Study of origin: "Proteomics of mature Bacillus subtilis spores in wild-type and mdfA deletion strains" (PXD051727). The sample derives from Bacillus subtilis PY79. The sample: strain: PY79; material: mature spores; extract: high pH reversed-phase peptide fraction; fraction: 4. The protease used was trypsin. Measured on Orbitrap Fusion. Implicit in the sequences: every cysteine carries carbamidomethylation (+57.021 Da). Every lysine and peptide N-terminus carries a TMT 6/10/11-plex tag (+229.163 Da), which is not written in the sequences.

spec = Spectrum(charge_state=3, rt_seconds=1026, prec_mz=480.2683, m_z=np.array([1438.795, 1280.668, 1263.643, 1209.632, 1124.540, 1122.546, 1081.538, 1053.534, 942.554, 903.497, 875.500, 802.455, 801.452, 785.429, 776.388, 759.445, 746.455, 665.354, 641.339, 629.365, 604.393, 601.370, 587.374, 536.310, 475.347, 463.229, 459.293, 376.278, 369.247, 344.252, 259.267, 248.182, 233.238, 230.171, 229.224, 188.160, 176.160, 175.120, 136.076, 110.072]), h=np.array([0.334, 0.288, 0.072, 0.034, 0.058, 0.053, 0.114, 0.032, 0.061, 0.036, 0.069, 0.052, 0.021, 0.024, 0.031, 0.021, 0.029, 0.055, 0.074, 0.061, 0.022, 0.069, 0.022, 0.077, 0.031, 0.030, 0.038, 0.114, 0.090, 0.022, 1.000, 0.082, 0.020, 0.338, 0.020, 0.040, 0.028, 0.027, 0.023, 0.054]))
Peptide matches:
  RPYQECK, 0.90
PTMs: only the fixed ones
Calculated mass: 1437.7804 Da
Precursor mass error: +1.8 ppm
Protein's organism: Bacillus subtilis
Observed mass: 1437.783 Da
Order taken from the database: P2-Q4
Annotation: 136.076: imm. Y | 230.171: tag ion | 376.278: y1+ | 536.310: y2+ | 629.365: b3-NH3+ | 665.354: y3+ | 776.388: y4-NH3+ | 875.500: a5+ | 903.497: b5+ | 1053.534: y6+ | 1438.795: prec+